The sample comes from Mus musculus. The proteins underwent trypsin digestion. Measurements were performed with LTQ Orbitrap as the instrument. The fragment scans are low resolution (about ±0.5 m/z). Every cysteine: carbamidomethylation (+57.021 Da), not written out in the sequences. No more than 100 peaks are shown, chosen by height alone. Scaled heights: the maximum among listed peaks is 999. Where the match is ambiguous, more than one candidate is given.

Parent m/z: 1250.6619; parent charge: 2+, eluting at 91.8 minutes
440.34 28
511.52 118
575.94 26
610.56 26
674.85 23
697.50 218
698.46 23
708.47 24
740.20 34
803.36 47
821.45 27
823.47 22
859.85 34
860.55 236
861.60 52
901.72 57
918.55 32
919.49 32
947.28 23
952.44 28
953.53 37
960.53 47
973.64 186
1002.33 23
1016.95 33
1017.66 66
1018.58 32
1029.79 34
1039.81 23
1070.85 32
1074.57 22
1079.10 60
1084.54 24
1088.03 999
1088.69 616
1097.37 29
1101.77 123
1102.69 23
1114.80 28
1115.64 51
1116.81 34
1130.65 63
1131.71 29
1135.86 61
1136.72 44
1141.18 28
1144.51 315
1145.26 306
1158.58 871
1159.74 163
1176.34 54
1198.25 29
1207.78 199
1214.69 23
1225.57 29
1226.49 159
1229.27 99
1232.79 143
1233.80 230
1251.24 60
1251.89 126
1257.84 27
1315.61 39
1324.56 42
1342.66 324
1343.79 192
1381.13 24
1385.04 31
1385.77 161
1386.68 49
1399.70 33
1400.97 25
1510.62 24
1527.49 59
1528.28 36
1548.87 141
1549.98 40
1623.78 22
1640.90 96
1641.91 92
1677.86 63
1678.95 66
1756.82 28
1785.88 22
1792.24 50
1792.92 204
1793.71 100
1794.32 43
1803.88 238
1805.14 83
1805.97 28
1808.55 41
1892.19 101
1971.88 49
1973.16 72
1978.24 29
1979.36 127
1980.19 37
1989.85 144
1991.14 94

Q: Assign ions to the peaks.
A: y4 440.34; y5 +A 511.52; y6 +V 610.56; y7 +S 697.50; y8 +Y 860.55; y9 +L 973.64; y10 +Q 1101.77; y11 +G 1158.58; y12 +V 1257.84; y13 +Q 1385.77; y14 +Y 1548.87; y15 +E 1677.86; y16 +D 1792.92; y17 +V 1892.19; y20^2+ +PVS 1088.03; y21^2+ +L 1144.51; b7 708.47; b8 +D 823.47; b10 +EY 1115.64; b12 +QV 1342.66; b13 +G 1399.70; b15 +QL 1640.90; b16 +Y 1803.88; b16-18 1785.88; b18-17 1973.16; y7 iso1 698.46; y8 iso1 861.60; y10 iso1 1102.69; b10 iso1 1116.81; y11 iso1 1159.74; b12 iso1 1343.79; y13 iso1 1386.68; y14 iso1 1549.98; b15 iso1 1641.91; y15 iso1 1678.95

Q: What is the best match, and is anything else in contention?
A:
  VILPVSVDEYQVGQLYSVAEASK(+6.02): 99%

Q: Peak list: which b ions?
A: b7, b8, b10, b12, b13, b15 and b16.

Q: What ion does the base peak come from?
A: The ion y20^2+ accounts for m/z 1088.03: the last 20 residues (PVSVDEYQVGQLYSVAEASK), charge 2+.

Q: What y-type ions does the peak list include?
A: y4, y5, y6, y7, y8, y9, y10, y11, y12, y13, y14, y15, y16, y17, y20 and y21.